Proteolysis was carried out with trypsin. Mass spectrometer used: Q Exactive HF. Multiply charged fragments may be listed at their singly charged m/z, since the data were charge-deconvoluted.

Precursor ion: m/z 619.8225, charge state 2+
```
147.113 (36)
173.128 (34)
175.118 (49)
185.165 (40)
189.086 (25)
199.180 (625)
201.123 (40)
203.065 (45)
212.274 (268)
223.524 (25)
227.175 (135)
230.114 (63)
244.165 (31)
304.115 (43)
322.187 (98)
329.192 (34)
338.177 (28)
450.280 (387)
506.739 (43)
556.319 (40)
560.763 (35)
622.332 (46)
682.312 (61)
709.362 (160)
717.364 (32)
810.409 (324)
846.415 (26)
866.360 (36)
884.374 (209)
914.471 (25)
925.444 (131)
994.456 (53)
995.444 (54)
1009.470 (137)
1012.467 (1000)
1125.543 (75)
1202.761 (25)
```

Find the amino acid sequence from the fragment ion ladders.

The precursor has m/z 619.8225 and charge 2+, which gives a neutral mass of 1237.630 Da.

Reading the y ions from the C-terminus, with water plus a proton (19.018) as the start:
y1 147.113: +128.095 = K
y3 450.280: +303.167 = a gap that may be F + R (this step gives no order)
y5 622.332: +172.052 = a gap that may be D + G (this step gives no order)
y6 709.362: +87.030 = S
y7 810.409: +101.047 = T
y8 925.444: +115.035 = D
y9 1012.467: +87.023 = S
y10 1125.543: +113.076 = L/I
What is left from the last y ion to MH+: 113.09 = L/I

The steps fix LLSDTS[gap 172.052][gap 303.167]K, where a mass stands for residues that they leave open. Leu and Ile weigh the same, so both are written L.

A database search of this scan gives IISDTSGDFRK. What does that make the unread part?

Gap 172.052 -> GD (172.048)
Gap 303.167 -> FR (303.170)
Its calculated mass is 1237.630 Da, and the precursor gives 1237.630.

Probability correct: 99%
Annotated peaks:
| m/z | ion |
|---|---|
| 147.113 | y1 +K |
| 450.280 | y3 +FR |
| 622.332 | y5 +GD |
| 709.362 | y6 +S |
| 810.409 | y7 +T |
| 925.444 | y8 +D |
| 1012.467 | y9 +S |
| 506.739 | y9^2 |
| 1125.543 | y10 +I |
| 227.175 | b2 +II |
| 994.456 | y9-H2O |
| 995.444 | y9-NH3 |
| 199.180 | a2 |
| 173.128 | internal IS-CO |
| 189.086 | internal TS |
| 201.123 | internal IS |
| 203.065 | internal SD |
| 304.115 | internal SDT |